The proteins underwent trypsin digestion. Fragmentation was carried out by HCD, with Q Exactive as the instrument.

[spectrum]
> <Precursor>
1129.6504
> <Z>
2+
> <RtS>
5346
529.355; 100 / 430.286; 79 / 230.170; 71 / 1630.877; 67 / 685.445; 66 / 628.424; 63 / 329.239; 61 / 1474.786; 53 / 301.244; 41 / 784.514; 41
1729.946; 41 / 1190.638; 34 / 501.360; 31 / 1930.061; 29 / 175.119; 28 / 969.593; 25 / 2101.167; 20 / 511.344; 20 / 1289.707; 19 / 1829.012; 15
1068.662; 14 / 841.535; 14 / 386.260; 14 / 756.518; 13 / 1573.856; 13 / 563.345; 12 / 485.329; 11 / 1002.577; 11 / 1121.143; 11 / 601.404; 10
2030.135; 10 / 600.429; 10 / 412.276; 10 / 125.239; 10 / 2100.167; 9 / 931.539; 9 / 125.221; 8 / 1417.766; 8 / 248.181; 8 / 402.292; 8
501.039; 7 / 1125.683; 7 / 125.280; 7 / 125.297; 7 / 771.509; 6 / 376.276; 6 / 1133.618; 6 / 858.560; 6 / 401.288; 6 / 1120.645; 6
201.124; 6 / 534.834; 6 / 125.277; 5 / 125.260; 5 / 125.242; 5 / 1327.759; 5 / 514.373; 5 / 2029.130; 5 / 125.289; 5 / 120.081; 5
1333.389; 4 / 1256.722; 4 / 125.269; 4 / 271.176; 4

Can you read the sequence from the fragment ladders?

The precursor's neutral mass is 2257.286 Da, given m/z 1129.6504 and charge 2+.

Reading from the C-terminal end, the y series starts at water plus a proton (19.018):
y1 175.119: +156.101 = R
y3 401.288: +226.169 = possibly L/I + L/I
y4 514.373: +113.085 = L/I
y5 601.404: +87.031 = S
y7 771.509: +170.105 = a gap, perhaps A + V, or G + L/I
y8 931.539: +160.030 = C(+57.02)
y9 1002.577: +71.038 = A
y10 1133.618: +131.041 = M
y11 1190.638: +57.020 = G
y12 1289.707: +99.069 = V
y13 1417.766: +128.059 = Q
y14 1474.786: +57.020 = G
y15 1573.856: +99.070 = V
y16 1630.877: +57.021 = G
y17 1729.946: +99.069 = V
y18 1829.012: +99.066 = V
y19 1930.061: +101.049 = T
Subtract the last y ion from the whole peptide (MH+): 328.23 = V with the terminal +229.16

b series from the N-terminal end, starting value H+ (1.007):
b1 329.239: +328.232 = V with the terminal +229.16
b2 430.286: +101.047 = T
b3 529.355: +99.069 = V
b4 628.424: +99.069 = V
b5 685.445: +57.021 = G
b6 784.514: +99.069 = V
b7 841.535: +57.021 = G
b8 969.593: +128.058 = Q
b9 1068.662: +99.069 = V
b10 1125.683: +57.021 = G
b11 1256.722: +131.039 = M
b12 1327.759: +71.037 = A

What the steps support is (tmt)-VTVVGVGQVGMAC(cam)(170.105 Da)SL(226.169 Da)R; they leave the rest open. Each L may be isoleucine.

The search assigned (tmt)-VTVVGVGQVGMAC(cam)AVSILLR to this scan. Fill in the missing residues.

170.105 = AV (calculated 170.106)
226.169 = LL (calculated 226.168)
Total: 2257.285 Da calculated, 2257.286 Da from the precursor.

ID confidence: near certain
Peak labels: y1 at 175.119; internal TV at 201.124; intact tag at 230.170; y2-NH3 at 271.176; a1 at 301.244; b1 at 329.239; y3 at 401.288; a2 at 402.292; b2-H2O at 412.276; b2 at 430.286; a3 at 501.360; b3-H2O at 511.344; y4 at 514.373; b3 at 529.355; a4 at 600.429; y5 at 601.404; b4 at 628.424; b5 at 685.445; a6 at 756.518; y7 at 771.509; b6 at 784.514; b7 at 841.535; y8 at 931.539; b8 at 969.593; y9 at 1002.577; b9 at 1068.662; prec-H2O(2+) at 1120.645; prec-NH3(2+) at 1121.143; b10 at 1125.683; y10 at 1133.618; y11 at 1190.638; b11 at 1256.722; y12 at 1289.707; b12 at 1327.759; y13 at 1417.766; y14 at 1474.786; y15 at 1573.856; y16 at 1630.877; y17 at 1729.946; y18 at 1829.012; y19 at 1930.061